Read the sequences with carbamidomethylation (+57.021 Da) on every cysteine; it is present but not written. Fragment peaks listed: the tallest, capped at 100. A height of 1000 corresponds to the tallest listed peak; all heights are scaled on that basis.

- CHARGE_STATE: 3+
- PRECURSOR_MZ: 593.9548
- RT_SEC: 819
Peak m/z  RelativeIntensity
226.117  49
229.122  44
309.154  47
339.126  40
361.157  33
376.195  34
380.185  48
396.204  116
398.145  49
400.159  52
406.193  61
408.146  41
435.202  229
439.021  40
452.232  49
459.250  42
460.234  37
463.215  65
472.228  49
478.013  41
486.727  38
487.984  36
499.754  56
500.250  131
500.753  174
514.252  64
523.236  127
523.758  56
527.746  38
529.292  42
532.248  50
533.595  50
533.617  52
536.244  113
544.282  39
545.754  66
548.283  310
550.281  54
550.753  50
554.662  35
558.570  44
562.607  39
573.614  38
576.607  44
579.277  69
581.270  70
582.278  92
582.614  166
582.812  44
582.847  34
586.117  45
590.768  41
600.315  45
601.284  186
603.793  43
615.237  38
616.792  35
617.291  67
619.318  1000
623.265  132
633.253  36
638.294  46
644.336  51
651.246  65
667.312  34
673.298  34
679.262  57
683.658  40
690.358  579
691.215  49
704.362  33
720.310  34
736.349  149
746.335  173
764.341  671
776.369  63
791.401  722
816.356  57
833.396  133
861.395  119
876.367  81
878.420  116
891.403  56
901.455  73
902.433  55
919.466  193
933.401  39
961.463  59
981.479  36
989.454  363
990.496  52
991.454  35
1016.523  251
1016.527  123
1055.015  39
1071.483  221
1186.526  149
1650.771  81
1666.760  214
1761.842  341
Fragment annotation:
int. PQ: 226.117
b2: 229.122
y7(2+): 396.204
y3: 435.202
y8(2+): 460.234
y9-H2O(2+): 499.754
y9-NH3(2+): 500.250
b9(2+): 545.754
y4: 548.283
b10(2+): 581.270
b5: 601.284
b11(2+): 616.792
y5: 619.318
y6: 690.358
a6: 736.349
b6-H2O: 746.335
b6: 764.341
y13(2+): 776.369
y7: 791.401
a7: 833.396
b7: 861.395
y8-H2O: 901.455
y8-NH3: 902.433
y8: 919.466
a8: 961.463
b8: 989.454
y9: 1016.523
y14: 1666.760
Candidate: IDKDEYPQTAAIEMR 0.99
Mods: none | Chemical formula: C76H122N20O27S | Explained intensity: 57% | Organism: Akkermansia muciniphila | Neutral mass: 1778.843 Da | Specificity: one end was not made by the enzyme | Stretches of unproven order: K3-E5, E13-R15

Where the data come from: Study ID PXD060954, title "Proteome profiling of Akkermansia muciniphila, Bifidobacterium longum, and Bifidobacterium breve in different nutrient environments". The sample is from Akkermansia muciniphila ATCC BAA-835. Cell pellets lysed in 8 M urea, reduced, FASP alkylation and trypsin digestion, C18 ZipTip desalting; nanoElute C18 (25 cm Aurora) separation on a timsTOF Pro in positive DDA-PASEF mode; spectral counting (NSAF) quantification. Experimental condition: strain: ATCC BAA-835; treatment: monoculture; medium: BHI base medium; material: cell pellet; time: 24 h. The peptides result from digestion with trypsin. Data acquired on timsTOF Pro.